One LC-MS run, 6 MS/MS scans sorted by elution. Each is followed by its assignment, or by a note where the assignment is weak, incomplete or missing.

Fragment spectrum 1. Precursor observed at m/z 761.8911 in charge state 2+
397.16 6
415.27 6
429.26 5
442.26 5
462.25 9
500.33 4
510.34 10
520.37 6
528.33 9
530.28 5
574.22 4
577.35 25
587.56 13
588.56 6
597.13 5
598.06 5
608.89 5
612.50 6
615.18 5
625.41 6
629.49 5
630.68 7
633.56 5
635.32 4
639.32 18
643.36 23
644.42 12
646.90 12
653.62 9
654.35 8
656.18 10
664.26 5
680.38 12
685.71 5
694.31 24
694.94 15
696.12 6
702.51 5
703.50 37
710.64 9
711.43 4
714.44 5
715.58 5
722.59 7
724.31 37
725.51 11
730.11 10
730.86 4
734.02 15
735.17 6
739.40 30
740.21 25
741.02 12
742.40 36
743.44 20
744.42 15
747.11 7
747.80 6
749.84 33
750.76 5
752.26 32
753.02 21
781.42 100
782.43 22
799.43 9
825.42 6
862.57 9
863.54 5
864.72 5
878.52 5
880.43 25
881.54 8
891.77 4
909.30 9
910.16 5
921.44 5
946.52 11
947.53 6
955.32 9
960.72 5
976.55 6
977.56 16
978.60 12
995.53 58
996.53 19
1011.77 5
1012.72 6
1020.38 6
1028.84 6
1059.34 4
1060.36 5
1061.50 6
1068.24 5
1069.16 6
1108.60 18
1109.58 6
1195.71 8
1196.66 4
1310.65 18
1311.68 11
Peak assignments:
- 397.16: b4-H2O
- 415.27: b4
- 462.25: y4
- 500.33: a5
- 510.34: b5-H2O
- 528.33: b5
- 577.35: y5
- 625.41: b6-H2O
- 643.36: b6
- 644.42: b6 isotope
- 703.50: b13^2
- 714.44: a7
- 724.31: y6
- 725.51: y6 isotope
- 742.40: b7
- 743.44: b7 isotope
- 781.42: y7
- 782.43: y7 isotope
- 799.43: b8
- 880.43: y8
- 881.54: y8 isotope
- 946.52: b9
- 947.53: b9 isotope
- 995.53: y9
- 996.53: y9 isotope
- 1061.50: b10
- 1108.60: y10
- 1109.58: y10 isotope
- 1195.71: y11
- 1196.66: y11 isotope
- 1310.65: y12
- 1311.68: y12 isotope
Candidate sequences: {"LVDSLDVGFDTSRV": "near certain"}
Theoretical neutral mass: 1521.7675 Da
Mass error: +0.1 ppm
Backbone bonds with an ion: 10 of 13

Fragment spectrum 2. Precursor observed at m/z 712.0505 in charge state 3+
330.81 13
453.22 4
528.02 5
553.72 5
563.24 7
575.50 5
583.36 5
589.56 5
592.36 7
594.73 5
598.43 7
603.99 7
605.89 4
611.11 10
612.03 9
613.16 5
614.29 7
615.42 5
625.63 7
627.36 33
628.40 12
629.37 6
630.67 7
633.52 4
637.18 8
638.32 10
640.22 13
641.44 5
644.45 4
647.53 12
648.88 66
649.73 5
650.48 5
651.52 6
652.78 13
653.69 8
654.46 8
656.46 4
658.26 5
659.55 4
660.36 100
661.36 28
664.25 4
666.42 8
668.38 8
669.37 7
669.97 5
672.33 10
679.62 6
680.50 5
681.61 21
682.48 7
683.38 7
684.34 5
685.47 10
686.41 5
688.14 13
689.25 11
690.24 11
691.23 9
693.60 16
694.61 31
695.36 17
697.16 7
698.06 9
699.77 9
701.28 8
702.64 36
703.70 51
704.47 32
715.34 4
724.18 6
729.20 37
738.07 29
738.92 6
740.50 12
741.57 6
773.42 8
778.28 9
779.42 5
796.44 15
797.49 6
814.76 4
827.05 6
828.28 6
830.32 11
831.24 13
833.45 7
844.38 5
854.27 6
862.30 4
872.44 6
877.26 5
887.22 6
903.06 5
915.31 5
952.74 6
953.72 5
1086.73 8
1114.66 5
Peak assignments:
- 330.81: y6^2
- 563.24: y5
- 638.32: y12^2
- 652.78: b12^2
- 660.36: y6
- 661.36: y6 isotope
- 672.33: b13-H2O^2
- 681.61: b13^2
- 688.14: b6 or y13^2
- 738.07: b14^2
- 773.42: y7
- 830.32: y8
Candidate sequences: {"KLGEFIATDLDTGLPSTTVR": "likely"}

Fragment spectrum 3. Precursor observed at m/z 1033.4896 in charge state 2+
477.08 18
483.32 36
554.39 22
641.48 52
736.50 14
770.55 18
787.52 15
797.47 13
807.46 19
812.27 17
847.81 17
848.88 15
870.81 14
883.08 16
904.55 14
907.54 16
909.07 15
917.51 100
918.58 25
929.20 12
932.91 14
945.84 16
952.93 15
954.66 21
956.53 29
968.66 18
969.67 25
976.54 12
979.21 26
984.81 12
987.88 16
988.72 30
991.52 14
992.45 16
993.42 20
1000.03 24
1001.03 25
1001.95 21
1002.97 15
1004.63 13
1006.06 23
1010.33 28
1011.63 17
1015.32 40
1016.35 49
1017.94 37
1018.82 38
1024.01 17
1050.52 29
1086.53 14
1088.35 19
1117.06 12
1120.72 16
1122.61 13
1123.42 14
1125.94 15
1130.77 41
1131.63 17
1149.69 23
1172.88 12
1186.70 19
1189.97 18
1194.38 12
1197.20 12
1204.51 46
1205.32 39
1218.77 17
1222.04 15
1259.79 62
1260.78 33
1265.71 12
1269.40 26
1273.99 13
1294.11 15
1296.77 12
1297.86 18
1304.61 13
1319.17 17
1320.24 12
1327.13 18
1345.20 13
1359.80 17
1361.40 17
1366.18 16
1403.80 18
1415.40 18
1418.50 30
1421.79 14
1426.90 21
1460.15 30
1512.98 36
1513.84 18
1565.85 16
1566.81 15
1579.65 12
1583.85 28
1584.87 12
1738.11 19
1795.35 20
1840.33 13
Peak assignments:
- 483.32: y4
- 554.39: y5
- 641.48: y6
- 770.55: y7
- 807.46: b8
- 812.27: y14^2
- 917.51: y8
- 1016.35: y9
- 1050.52: b10
- 1130.77: y10
- 1149.69: b11
- 1259.79: y11
- 1260.78: y11 isotope
- 1296.77: b12
- 1460.15: y13
- 1512.98: b14
- 1513.84: b14 isotope
- 1565.85: b15-H2O
- 1583.85: b15
- 1584.87: b15 isotope
- 1738.11: y15
Candidate sequences: {"GSAIDYTVENVFESAPNPR": "near certain"}
Theoretical neutral mass: 2064.9752 Da
Mass error: -5.1 ppm
Backbone bonds with an ion: 11 of 18

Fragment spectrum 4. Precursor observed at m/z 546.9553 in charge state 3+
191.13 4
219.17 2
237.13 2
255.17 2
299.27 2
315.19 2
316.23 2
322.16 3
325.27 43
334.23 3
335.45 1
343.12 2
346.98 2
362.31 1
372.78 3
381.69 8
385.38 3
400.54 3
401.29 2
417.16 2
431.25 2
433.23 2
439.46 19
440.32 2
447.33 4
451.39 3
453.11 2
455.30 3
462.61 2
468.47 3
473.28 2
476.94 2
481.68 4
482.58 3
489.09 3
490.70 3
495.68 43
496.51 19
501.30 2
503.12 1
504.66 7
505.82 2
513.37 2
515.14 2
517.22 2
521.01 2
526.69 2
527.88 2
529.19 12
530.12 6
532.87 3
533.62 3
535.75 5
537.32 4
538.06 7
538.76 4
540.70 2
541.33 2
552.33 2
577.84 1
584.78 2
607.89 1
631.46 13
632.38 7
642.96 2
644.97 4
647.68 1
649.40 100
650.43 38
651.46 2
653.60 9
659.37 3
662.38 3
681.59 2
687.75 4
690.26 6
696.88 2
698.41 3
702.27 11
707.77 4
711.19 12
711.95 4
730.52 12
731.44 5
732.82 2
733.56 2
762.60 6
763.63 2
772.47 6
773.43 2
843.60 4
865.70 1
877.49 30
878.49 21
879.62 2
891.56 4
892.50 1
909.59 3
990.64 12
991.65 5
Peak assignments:
- 325.27: y5^2
- 334.23: b3
- 431.25: b4
- 439.46: b8^2
- 451.39: y3
- 495.68: b9^2
- 631.46: b6
- 649.40: y5
- 650.43: y5 isotope
- 653.60: y11^2
- 711.19: y12^2
- 730.52: b7
- 731.44: b7 isotope
- 762.60: y6
- 763.63: y6 isotope
- 877.49: b8
- 878.49: b8 isotope
- 909.59: y7
- 990.64: b9
Candidate sequences: {"AFDPSLVFIPTEFR": "near certain"}
Theoretical neutral mass: 1637.8453 Da
Mass error: -0.8 ppm
Backbone bonds with an ion: 8 of 13

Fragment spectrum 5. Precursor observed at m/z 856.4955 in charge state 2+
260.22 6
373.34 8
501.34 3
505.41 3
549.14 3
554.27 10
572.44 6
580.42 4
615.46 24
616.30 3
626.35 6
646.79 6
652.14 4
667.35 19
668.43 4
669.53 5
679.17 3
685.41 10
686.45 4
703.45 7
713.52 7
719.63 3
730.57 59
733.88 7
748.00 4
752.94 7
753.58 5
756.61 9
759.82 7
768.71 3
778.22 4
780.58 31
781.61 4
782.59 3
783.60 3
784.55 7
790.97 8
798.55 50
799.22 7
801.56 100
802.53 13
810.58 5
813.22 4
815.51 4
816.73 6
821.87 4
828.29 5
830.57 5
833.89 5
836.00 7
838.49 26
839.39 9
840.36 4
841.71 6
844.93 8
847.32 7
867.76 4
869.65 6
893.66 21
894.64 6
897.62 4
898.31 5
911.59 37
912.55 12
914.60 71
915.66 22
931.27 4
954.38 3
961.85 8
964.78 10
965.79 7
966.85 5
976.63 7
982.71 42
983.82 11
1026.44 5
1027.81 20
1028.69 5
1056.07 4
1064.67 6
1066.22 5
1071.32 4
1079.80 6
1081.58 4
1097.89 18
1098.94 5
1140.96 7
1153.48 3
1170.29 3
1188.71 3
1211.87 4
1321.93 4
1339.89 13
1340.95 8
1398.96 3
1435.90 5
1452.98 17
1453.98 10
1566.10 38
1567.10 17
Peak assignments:
- 260.22: y2
- 373.34: y3
- 501.34: y4
- 554.27: b5-H2O
- 572.44: b5
- 615.46: y5
- 616.30: y5 isotope
- 667.35: b6-H2O
- 668.43: b6-H2O isotope
- 685.41: b6
- 686.45: b6 isotope
- 713.52: y6-NH3
- 730.57: y6
- 756.61: y13^2
- 780.58: b7-H2O
- 781.61: b7-H2O isotope
- 784.55: y7-NH3
- 798.55: b7
- 801.56: y7
- 802.53: y7 isotope
- 893.66: b8-H2O
- 894.64: b8-H2O isotope
- 897.62: y8-NH3
- 911.59: b8
- 912.55: b8 isotope
- 914.60: y8
- 915.66: y8 isotope
- 964.78: b9-H2O
- 965.79: b9-H2O isotope
- 982.71: b9
- 983.82: b9 isotope
- 1027.81: y9
- 1028.69: y9 isotope
- 1079.80: b10-H2O
- 1097.89: b10
- 1098.94: b10 isotope
- 1140.96: y10
- 1211.87: b11
- 1321.93: b12-H2O
- 1339.89: b12
- 1340.95: b12 isotope
- 1398.96: y12
- 1435.90: b13-NH3
- 1452.98: b13
- 1453.98: b13 isotope
- 1566.10: b14
- 1567.10: b14 isotope
Candidate sequences: {"SLLEELILADNQLLK": "near certain"}
Theoretical neutral mass: 1710.9768 Da
Mass error: -0.2 ppm
Backbone bonds with an ion: 12 of 14

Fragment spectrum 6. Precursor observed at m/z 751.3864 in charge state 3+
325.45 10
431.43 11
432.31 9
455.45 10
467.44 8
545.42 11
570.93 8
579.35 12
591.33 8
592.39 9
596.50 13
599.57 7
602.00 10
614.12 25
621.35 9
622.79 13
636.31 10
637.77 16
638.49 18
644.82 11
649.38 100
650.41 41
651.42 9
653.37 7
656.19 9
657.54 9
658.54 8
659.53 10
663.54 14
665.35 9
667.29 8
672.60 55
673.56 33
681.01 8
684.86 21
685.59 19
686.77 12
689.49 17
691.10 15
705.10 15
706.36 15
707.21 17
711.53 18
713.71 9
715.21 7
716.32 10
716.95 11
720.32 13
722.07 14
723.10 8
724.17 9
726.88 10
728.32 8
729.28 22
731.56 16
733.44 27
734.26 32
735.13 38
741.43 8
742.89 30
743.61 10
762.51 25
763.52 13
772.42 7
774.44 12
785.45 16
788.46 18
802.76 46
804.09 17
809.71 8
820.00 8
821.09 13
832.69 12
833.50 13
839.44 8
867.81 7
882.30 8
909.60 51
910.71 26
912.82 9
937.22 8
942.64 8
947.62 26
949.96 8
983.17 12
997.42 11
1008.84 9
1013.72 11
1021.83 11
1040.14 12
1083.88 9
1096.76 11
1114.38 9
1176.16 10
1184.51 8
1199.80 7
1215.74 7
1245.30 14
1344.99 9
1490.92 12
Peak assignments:
- 325.45: y5^2
- 455.45: y7^2
- 649.38: y5
- 650.41: y5 isotope
- 653.37: y11^2
- 672.60: b12^2
- 685.59: b6
- 762.51: y6
- 763.52: y6 isotope
- 802.76: b14^2
- 820.00: y14^2
- 832.69: b7
- 867.81: y15-H2O^2
- 909.60: y7
- 910.71: y7 isotope
- 947.62: b8
- 1490.92: b13
Candidate sequences: {"ELEEIAFDPSLVFIPTEFR": "very likely"}
Theoretical neutral mass: 2251.1413 Da
Mass error: -1.7 ppm
Backbone bonds with an ion: 7 of 18

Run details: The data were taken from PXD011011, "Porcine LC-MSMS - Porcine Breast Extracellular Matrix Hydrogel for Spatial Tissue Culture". Species: Sus scrofa domesticus. Proteomic characterisation of the extracellular matrix extracted from decellularised porcine breast fatty tissue, used to make hydrogels and porous scaffolds for spatial culture of human breast cells. Decellularisation with detergents (conventional method versus a modified method) was followed by protein extraction with a urea/thiourea gradient and LC-MS/MS identification. Experimental condition: material: decellularized breast fatty tissue extracellular matrix. Digested with trypsin. The instrument used was LTQ Orbitrap Elite. Fragment m/z values are accurate only to about 0.5.